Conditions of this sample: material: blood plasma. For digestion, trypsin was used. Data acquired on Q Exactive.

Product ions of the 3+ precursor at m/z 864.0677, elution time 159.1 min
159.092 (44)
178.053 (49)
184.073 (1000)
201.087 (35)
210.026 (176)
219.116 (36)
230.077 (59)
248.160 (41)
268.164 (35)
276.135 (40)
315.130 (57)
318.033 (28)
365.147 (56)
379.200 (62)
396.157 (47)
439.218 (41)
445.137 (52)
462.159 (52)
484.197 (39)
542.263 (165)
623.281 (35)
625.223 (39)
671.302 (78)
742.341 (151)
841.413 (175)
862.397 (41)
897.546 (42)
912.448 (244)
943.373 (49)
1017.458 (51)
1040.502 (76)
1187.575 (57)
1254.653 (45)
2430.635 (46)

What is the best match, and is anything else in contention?
GGDYSYTQATIM[Oxidation]VFQAVAEYMTK (99%)

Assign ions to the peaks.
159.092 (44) n/a
178.053 (49) n/a
184.073 (1000) n/a
201.087 (35) n/a
210.026 (176) n/a
219.116 (36) n/a
230.077 (59) b3
248.160 (41) y2
268.164 (35) n/a
276.135 (40) n/a
315.130 (57) n/a
318.033 (28) n/a
365.147 (56) n/a
379.200 (62) y3
396.157 (47) int. YMT
439.218 (41) n/a
445.137 (52) n/a
462.159 (52) b5-H2O
484.197 (39) n/a
542.263 (165) y4
623.281 (35) n/a
625.223 (39) b6-H2O
671.302 (78) y5
742.341 (151) y6
841.413 (175) y7
862.397 (41) n/a
897.546 (42) n/a
912.448 (244) y8
943.373 (49) b9
1017.458 (51) n/a
1040.502 (76) y9
1187.575 (57) y10
1254.653 (45) n/a
2430.635 (46) n/a